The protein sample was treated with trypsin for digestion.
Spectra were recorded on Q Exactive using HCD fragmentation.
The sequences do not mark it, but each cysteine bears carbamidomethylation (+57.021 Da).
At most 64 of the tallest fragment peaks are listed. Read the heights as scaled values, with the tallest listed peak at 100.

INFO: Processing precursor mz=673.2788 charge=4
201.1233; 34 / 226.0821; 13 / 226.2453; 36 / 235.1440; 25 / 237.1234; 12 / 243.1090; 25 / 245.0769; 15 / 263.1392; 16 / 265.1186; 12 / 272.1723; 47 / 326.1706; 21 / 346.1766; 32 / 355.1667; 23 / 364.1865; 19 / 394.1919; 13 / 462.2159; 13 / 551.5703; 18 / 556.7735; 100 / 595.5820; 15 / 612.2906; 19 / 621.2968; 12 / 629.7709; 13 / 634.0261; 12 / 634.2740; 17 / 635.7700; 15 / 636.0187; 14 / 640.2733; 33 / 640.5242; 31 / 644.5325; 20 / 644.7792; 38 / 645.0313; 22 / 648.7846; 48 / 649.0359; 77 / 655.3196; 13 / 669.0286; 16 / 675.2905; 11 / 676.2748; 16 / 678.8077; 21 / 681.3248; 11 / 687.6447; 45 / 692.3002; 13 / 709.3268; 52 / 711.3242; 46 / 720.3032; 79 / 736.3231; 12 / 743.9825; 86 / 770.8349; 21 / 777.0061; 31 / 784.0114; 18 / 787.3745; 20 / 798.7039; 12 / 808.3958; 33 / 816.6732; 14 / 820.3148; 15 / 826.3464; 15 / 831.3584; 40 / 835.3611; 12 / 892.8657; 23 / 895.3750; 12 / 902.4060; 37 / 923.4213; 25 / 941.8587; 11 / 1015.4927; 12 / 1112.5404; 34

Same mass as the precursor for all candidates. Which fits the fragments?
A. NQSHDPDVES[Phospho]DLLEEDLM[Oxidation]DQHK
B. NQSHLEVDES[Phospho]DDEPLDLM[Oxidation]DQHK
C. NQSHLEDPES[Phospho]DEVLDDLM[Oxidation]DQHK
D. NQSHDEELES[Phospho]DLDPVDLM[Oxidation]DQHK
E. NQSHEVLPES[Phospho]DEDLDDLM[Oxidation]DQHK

B
For the b and y ions, the match counts are 5 for A, 17 for B, 7 for C, 5 for D and 7 for E.

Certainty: high
Assignments:
226.08 b2-17
243.11 b2
326.17 internal PLD
355.17 b6^2
394.19 y6^2
462.22 b8^2
556.77 y9^2
612.29 y10-18^2
621.30 y10^2
648.78 precursor-98^4
649.04 precursor-98^4 13C
669.03 precursor-17^4
676.27 b12-98^2
678.81 y11^2
692.30 b6-17
709.33 b6
736.32 y12^2
770.83 y13-98^2
787.37 y6
808.40 b7
816.67 y20^3
835.36 y14-98^2
892.87 y15-98^2
902.41 y7
923.42 b8
941.86 y15^2
1015.49 y8
1112.54 y9